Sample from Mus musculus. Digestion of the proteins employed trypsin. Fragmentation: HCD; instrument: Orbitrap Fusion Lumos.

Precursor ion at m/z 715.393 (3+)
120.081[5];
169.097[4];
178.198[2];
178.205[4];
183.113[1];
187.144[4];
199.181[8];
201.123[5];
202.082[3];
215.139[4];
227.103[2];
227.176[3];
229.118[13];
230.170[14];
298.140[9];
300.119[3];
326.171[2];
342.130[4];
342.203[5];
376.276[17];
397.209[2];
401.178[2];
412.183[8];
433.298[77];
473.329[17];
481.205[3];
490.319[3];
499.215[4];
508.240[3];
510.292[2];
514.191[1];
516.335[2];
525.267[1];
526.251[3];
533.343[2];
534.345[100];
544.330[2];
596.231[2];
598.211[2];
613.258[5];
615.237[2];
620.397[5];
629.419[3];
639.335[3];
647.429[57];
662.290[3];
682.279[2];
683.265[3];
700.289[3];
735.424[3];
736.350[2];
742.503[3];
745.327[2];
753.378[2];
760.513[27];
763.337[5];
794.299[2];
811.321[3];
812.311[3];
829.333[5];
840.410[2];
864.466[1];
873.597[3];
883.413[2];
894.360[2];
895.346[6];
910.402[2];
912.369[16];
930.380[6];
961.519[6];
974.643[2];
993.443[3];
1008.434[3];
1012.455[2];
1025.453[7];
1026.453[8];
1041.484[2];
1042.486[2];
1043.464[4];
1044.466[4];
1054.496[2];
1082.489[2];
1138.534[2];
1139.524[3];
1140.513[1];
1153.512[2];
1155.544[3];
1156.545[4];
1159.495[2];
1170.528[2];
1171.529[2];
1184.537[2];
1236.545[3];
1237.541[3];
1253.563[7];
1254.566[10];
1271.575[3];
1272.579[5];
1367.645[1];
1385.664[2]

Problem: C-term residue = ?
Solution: Lysine, i.e. K.

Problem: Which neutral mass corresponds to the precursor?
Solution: Subtract 1.00728 from the m/z and multiply the result by 3: 2143.157 Da.

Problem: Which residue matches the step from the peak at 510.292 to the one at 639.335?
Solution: Peak-to-peak difference 129.043; matches glutamate (E), residue mass 129.043.

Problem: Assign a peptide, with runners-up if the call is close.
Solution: IDLPAENSNSETIIITGK[+229.1629] 99%

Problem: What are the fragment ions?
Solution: internal PA = 169.097, internal TI-CO = 187.144, internal II-CO = 199.181, a2 = 201.123, internal NS = 202.082, internal TI = 215.139, internal II = 227.176, b2 = 229.118, cleaved tag = 230.170, internal PAE = 298.140, internal DLP = 326.171, b3 = 342.203, y1 = 376.276, internal DLPA = 397.209, internal PAEN = 412.183, y2 = 433.298, internal PAENS = 499.215, b5 = 510.292, y3-H2O = 516.335, y3 = 534.345, internal PAENSN = 613.258, y4-H2O = 629.419, b6 = 639.335, y4 = 647.429, b7-NH3 = 736.350, y5-H2O = 742.503, b7 = 753.378, y5 = 760.513, b8 = 840.410, y6 = 873.597, y7 = 974.643, b10 = 1041.484, b10 isotope = 1042.486, b11 = 1170.528, b11 isotope = 1171.529, b12-H2O = 1253.563, b12-H2O isotope = 1254.566, b12 = 1271.575, b12 isotope = 1272.579, b13-NH3 = 1367.645

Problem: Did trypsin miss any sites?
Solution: No site was missed.

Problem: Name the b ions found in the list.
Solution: b2, b3, b5, b6, b7, b8, b10, b11 and b12.